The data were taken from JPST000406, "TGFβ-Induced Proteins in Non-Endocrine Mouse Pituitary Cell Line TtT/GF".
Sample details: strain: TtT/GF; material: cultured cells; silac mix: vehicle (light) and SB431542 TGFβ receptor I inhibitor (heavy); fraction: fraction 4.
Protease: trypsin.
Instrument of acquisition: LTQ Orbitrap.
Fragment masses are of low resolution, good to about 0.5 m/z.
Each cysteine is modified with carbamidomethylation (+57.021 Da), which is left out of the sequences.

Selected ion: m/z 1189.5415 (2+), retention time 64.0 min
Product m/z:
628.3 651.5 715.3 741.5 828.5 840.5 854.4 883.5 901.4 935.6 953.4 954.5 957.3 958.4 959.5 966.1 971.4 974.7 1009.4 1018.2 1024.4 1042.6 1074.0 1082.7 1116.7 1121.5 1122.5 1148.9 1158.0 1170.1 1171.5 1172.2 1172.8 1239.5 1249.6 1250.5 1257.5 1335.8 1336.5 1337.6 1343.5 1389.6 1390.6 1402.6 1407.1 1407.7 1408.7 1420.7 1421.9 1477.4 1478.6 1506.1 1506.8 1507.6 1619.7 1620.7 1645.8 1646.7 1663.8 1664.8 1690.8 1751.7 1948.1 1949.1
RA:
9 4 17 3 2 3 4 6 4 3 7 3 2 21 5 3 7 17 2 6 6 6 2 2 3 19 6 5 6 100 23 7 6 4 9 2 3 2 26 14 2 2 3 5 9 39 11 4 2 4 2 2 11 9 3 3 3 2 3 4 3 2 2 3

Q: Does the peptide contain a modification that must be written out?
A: Yes, the peptide bears oxidation on M19 and a heavy SILAC label on R21.

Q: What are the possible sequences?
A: LTESPCALVASQYGWSGNM(ox)ER(+6)
Reliability: 99%

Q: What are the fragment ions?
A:
1407.7  y12
1336.5  y11
958.4  y8
1121.5  y9
974.7  y17^2+
715.3  y6
1337.6  y11 13C
1408.7  y12 13C
1506.8  y13
628.3  y5
1507.6  y13 13C
1249.6  y10
971.4  b9
953.4  b9-H2O
1122.5  y9 13C
1018.2  y18^2+
883.5  y7-H2O
1042.6  b10
1024.4  b10-H2O
1402.6  b13-H2O
959.5  y8 13C
854.4  b8-H2O
1420.7  b13
901.4  y7
1664.8  b15 13C
1663.8  b15
1645.8  b15-H2O
954.5  b9-H2O 13C
741.5  b7-H2O
1390.6  y12-NH3
1619.7  y14
1257.5  b12
1620.7  y14 13C
1690.8  y15
1949.1  y17 13C
1082.7  y19^2+
1421.9  b13 13C
1250.5  y10 13C
1948.1  y17
1389.6  y12-H2O

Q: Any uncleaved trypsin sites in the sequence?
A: The peptide contains none.

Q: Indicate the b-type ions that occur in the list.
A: b9, b10, b12, b13 and b15.

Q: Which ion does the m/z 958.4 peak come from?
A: For m/z 958.4, the assignment is y8: the last 8 residues (GWSGNMER), charge 1+.